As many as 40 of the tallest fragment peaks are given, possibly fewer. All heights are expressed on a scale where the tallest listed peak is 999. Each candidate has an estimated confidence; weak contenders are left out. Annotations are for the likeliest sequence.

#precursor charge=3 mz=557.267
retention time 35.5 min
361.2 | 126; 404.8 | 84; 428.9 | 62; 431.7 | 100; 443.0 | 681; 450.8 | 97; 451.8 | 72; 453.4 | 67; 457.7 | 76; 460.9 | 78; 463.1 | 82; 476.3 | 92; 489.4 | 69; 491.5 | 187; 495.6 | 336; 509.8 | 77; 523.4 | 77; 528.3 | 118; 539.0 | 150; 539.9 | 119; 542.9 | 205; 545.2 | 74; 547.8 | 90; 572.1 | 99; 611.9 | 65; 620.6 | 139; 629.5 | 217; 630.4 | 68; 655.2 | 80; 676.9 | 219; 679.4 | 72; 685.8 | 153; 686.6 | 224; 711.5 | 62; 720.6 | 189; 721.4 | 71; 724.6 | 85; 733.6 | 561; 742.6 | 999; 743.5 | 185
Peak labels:
361.2 y3
404.8 b7++
431.7 y8++
453.4 b8++
476.3 y4
523.4 b10-H2O++
528.3 b5
572.1 y10++
629.5 y11++
655.2 b12++
685.8 y12++
733.6 y13-H2O++
742.6 y13++
Best candidate: SVLIDLEPGTMDSVR and a calcium ion in place of two protons (+37.947 Da), position not fixed by the fragments (strong, 90%)
From protein: Tubulin beta chain (TB927.1.2330, Q4GYY6)
Residues: 63-77
Taxon: Trypanosoma brucei
Observed mass: 1668.779 Da

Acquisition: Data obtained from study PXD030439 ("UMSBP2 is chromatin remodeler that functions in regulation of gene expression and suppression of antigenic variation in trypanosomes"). The sample was obtained from Trypanosoma brucei. Cell lysate passed over TbUMSBP2 affinity column; high-salt eluates separated by SDS-PAGE, bands excised and trypsin-digested; peptides analysed by LC-MS/MS on LTQ Orbitrap. Sample details: material: cell lysate; treatment: affinity pull-down with TbUMSBP2 bait; extract: high-salt eluate, SDS-PAGE gel band, tryptic digest. Proteins were subjected to digestion with trypsin. These are CID spectra acquired on LTQ Orbitrap. Fragment m/z values are accurate only to about 0.5.